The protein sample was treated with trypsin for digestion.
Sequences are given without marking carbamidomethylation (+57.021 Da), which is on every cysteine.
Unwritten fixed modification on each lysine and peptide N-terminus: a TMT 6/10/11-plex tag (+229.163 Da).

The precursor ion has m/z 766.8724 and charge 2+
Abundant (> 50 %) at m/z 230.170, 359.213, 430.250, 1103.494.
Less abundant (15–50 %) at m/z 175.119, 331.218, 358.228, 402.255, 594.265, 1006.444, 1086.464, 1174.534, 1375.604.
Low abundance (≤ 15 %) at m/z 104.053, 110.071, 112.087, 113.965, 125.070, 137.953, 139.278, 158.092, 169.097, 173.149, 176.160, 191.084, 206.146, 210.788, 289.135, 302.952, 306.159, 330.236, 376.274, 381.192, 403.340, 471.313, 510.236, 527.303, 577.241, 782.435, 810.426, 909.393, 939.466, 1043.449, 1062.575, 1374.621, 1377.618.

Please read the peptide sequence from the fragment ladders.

Neutral mass 1531.730 Da (precursor m/z 766.8724, 2+).

y ladder as read from the C-terminus, with water plus a proton (19.018) as the base:
y1 175.119: +156.101 = R
y2 306.159: +131.040 = M
y? 594.265: +288.106 = a gap, perhaps C(+57.02) + Q
y? 909.393: +315.128 = a gap, perhaps E + W
y? 1006.444: +97.051 = P
y? 1103.494: +97.050 = P
y? 1174.534: +71.040 = A
Final y -> MH+: 358.20 = E with the terminal +229.16

b series, N-terminal end first, starting from the mass of a proton (1.007):
b1 359.213: +358.206 = E with the terminal +229.16
b2 430.250: +71.037 = A
b3 527.303: +97.053 = P
b5 810.426: +283.123 = a gap, perhaps P + W
b6 939.466: +129.040 = E

From b 810.426, y 909.393 and the neutral mass: 186.07 = W

Sequence with mass gaps: EAPPWE<288.106>MR.

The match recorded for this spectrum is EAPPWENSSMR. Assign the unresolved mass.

- NSS: calculated 288.107, observed 288.106
Its calculated mass is 1531.729 Da, and the precursor gives 1531.730.

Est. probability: 99%
Marked peaks:
104.05,immonium M
112.09,immonium R-NH3
158.09,y1-NH3
169.10,internal AP
175.12,y1
230.17,tag ion
289.14,y2-NH3
306.16,y2
331.22,a1
359.21,b1
381.19,internal PPW
402.26,a2
430.25,b2
510.24,internal PPWE
527.30,b3
577.24,y5-NH3
594.27,y5
782.44,a5
810.43,b5
909.39,y7
939.47,b6
1006.44,y8
1086.46,y9-NH3
1103.49,y9
1174.53,y10